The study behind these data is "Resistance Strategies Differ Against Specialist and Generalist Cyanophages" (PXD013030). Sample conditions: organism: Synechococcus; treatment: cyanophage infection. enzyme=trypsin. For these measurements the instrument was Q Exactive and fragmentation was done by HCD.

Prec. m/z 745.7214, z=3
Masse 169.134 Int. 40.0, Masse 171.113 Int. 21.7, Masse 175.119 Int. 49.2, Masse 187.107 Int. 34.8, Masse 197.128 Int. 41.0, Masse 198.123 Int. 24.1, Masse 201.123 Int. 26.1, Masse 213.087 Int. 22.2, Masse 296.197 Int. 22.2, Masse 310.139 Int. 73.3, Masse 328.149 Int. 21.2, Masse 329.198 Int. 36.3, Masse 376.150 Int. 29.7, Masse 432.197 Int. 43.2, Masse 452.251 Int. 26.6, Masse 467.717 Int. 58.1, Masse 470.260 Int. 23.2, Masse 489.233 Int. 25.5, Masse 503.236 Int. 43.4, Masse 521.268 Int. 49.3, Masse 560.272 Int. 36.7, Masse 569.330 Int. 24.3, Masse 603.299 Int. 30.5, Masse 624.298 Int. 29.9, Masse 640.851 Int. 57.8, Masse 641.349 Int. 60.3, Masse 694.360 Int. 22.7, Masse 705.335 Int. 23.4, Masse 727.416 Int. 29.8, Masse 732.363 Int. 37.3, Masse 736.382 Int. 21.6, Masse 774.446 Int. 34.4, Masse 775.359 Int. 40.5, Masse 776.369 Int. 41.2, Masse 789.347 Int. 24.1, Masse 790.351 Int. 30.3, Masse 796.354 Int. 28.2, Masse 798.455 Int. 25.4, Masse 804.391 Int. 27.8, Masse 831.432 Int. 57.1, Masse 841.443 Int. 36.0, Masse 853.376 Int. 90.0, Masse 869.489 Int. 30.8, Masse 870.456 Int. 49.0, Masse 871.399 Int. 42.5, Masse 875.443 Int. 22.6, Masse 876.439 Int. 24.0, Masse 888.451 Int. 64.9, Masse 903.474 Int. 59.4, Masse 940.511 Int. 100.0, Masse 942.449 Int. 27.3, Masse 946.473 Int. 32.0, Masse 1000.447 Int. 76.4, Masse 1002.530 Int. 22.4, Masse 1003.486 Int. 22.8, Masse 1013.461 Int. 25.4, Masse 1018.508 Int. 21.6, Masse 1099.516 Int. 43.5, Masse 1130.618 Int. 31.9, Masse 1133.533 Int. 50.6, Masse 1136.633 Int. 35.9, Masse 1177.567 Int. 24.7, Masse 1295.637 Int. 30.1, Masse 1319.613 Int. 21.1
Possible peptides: {"KLIDQDQVPVVFGGW(diox)TSASR": "uncertain, 40%"}
Neutral mass: 2234.142 Da
Peak labels:
940.511 → b8
853.376 → y8
1000.447 → y9
521.268 → y5
175.119 → y1
1099.516 → y10
169.134 → b3-H2O(2+)
841.443 → b7
1136.633 → b10
1295.637 → y12
796.354 → y7
470.260 → internal LIDQ
296.197 → internal VPV